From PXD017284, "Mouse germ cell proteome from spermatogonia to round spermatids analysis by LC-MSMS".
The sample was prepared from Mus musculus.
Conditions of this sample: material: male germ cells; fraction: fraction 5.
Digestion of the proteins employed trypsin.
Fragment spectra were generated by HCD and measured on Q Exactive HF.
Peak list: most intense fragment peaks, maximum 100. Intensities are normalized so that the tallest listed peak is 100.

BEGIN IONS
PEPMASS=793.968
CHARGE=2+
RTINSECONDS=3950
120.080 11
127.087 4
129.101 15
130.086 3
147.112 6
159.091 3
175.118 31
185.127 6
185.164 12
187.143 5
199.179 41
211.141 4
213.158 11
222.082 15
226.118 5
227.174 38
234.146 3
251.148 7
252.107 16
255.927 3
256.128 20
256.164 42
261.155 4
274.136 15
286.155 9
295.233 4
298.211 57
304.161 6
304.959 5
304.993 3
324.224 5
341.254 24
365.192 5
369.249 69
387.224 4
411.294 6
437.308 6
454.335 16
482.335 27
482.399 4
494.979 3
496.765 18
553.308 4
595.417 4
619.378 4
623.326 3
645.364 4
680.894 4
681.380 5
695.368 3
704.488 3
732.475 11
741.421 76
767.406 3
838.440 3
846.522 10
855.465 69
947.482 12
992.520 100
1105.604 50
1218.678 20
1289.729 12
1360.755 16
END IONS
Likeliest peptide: LLAALLHNPQLVER 0.99
Calculated mass: 1585.9304 Da
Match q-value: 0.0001
Organism: Mus musculus
Annotated peaks:
  992.520 y8
  741.421 y6
  369.249 b4
  855.465 y7
  298.211 b3
  1105.604 y9
  256.164 int(LAA)
  199.179 a2
  227.174 b2
  175.118 y1
  482.335 b5
  341.254 a4
  1218.678 y10
  496.765 y8^2+
  1360.755 y12
  454.335 a5
  252.107 int(HN)
  185.164 int(LV-CO)
  1289.729 y11
  213.158 int(LV)
  732.475 b7
  846.522 b8
  251.148 int(LH)
  304.161 y2
  185.127 int(LA)
  226.118 int(PQ)
  365.192 int(LHN)
  553.308 y9^2+
  645.364 y11^2+
  680.894 y12^2+
  595.417 b6
  838.440 y7-NH3